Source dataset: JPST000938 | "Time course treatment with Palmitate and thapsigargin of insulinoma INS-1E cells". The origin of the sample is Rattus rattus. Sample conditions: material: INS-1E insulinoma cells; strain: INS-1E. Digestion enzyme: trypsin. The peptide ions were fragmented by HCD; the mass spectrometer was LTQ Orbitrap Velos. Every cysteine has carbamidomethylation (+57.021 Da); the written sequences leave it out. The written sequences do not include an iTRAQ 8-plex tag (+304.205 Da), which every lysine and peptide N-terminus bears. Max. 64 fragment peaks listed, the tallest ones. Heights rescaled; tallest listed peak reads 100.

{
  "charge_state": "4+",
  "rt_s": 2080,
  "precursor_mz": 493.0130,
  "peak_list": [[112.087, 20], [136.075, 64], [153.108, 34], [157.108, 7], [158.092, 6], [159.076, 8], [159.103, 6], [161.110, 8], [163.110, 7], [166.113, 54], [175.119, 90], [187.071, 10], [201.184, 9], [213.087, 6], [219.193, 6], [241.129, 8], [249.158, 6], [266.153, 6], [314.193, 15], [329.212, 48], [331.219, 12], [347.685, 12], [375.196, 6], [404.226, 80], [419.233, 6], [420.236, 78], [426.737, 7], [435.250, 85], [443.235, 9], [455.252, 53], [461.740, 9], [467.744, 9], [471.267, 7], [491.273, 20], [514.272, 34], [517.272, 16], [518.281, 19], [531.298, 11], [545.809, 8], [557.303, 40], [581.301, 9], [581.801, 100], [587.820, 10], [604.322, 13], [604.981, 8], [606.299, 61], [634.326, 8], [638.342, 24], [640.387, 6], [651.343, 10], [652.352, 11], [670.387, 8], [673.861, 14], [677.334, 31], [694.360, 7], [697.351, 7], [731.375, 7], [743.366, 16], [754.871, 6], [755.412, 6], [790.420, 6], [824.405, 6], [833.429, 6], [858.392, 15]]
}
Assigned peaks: {"y1 +R": 175.119, "y2 +R": 331.219, "y2^2": 166.113, "y4 +AE": 531.298, "y4^2": 266.153, "y5 +Y": 694.360, "y5^2": 347.685, "y6^2 +I": 404.226, "y7^2 +D": 461.740, "y8^2 +I": 518.281, "y11^3 +ATR": 455.252, "y13^3 +AD": 517.272, "b1 +D": 420.236, "b2 +A": 491.273, "b3 +D": 606.299, "b4 +A": 677.334, "b6^2 +TR": 467.744, "b8^2 +ID": 581.801, "b9^2 +I": 638.342, "y1-H2O": 157.108, "y1-NH3": 158.092, "y2-NH3": 314.193, "y3-NH3": 443.235, "y4-NH3": 514.272, "y6-NH3": 790.420, "y9-NH3^2": 587.820, "y11-NH3^2": 673.861, "y12-NH3^2": 731.375, "int. AD-CO": 159.076, "int. AD": 187.071, "imm R-NH3": 112.087, "imm Y": 136.075}
Peptide candidates:
1) DADATRIDIYAERR, probability 99%
Modifications: only the fixed ones; Monoisotopic mass: 1968.0332 Da; Bond coverage: 11 of 13